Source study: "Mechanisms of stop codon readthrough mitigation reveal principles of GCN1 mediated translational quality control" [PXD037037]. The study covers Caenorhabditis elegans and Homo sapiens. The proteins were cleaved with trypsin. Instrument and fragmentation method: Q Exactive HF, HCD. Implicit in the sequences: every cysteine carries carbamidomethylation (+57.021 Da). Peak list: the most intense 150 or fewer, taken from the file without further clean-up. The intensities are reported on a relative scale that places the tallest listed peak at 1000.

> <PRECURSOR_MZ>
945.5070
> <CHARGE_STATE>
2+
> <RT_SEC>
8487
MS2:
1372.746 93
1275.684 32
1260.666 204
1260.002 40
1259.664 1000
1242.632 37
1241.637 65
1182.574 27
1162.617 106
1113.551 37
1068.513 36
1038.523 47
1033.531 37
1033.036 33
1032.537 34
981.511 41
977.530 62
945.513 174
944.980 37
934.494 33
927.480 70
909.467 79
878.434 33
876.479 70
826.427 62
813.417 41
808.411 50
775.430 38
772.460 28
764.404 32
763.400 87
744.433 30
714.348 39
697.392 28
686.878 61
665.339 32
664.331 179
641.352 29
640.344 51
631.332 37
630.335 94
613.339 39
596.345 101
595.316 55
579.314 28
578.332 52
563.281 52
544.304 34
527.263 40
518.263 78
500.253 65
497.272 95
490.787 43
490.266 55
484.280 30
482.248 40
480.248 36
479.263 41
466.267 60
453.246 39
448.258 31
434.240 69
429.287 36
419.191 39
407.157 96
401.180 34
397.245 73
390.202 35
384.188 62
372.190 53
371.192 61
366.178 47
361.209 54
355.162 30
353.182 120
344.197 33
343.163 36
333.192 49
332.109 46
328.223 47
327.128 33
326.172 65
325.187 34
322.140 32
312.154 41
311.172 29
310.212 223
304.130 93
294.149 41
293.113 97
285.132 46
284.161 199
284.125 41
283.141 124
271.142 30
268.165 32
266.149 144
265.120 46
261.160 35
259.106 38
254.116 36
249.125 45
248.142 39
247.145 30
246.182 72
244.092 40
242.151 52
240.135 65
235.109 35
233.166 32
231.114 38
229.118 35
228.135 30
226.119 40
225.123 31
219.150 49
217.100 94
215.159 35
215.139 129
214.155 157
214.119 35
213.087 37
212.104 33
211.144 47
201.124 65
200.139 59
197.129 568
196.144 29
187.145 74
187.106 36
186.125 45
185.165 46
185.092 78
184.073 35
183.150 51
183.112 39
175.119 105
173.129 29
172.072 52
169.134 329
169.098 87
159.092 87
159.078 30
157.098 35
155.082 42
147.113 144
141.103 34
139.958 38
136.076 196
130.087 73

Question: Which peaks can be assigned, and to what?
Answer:
130.09	y1-NH3
147.11	y1
159.09	W immonium
217.10	b2-H2O
235.11	b2
266.15	SPV-H2O internal
268.17	LPG internal
283.14	PGQ internal
284.16	SPV internal
294.15	a3
304.13	b3-H2O
310.21	PVL internal
322.14	b3
333.19	y2
371.19	SSPV internal
384.19	PGQT internal
397.25	SPVL internal
401.18	b4-H2O
419.19	b4
434.24	y3
490.27	a5
497.27	PGQTL internal
500.25	b5-H2O
518.26	b5
563.28	y4
596.35	PGQTLV internal
613.34	b6-H2O
630.34	y11^2+
664.33	y5
665.34	y5 13C
686.88	y12^2+
763.40	y6
764.40	y6 13C
876.48	y7
977.53	y8
1162.62	y10
1259.66	y11
1260.67	y11 13C
1372.75	y12

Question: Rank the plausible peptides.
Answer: FSSPVLPGQTLVTETWK
Confidence in the match: very high, 99%

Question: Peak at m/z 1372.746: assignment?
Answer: The peak at m/z 1372.746 is y12: the last 12 residues (LPGQTLVTETWK), charge 1+.

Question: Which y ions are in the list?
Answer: y1, y2, y3, y4, y5, y6, y7, y8, y10, y11 and y12.

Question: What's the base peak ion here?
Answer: Identity of m/z 1259.664: y11 - the last 11 residues (PGQTLVTETWK), charge 1+.